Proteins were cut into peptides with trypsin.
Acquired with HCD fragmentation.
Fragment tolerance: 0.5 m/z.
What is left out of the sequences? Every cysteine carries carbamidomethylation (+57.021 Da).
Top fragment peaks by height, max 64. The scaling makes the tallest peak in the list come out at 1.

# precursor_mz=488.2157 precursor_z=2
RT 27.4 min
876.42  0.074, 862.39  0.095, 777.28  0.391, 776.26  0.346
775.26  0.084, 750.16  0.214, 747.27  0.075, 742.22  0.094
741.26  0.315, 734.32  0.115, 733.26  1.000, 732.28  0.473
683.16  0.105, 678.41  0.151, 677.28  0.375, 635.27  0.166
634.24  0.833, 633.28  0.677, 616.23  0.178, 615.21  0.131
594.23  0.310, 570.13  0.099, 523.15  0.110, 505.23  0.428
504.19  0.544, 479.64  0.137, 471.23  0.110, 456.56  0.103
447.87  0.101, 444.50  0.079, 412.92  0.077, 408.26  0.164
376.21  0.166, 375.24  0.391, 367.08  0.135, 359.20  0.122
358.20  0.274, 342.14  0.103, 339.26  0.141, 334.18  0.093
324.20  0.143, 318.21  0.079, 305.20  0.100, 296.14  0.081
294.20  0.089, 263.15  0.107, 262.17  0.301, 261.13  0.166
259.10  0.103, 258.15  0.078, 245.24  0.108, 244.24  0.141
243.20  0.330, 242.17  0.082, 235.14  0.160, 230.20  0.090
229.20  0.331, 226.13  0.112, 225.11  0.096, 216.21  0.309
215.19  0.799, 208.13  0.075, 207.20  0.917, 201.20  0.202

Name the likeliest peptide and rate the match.
SFM[Oxidation]ADFNK (prob. 0.99)

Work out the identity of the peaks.
207.20	a2
243.20	y2-H2O
741.26	y6
594.23	y5
262.17	y4^2
261.13	y2
408.26	y3
235.14	b2
523.15	y4
742.22	y6 iso1
444.50	y7^2

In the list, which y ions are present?
y2, y3, y4, y5, y6 and y7.

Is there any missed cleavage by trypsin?
There are none.

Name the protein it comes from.
Iron(3+)-hydroxamate-binding protein YxeB (yxeB, P54941), residues 162 to 169.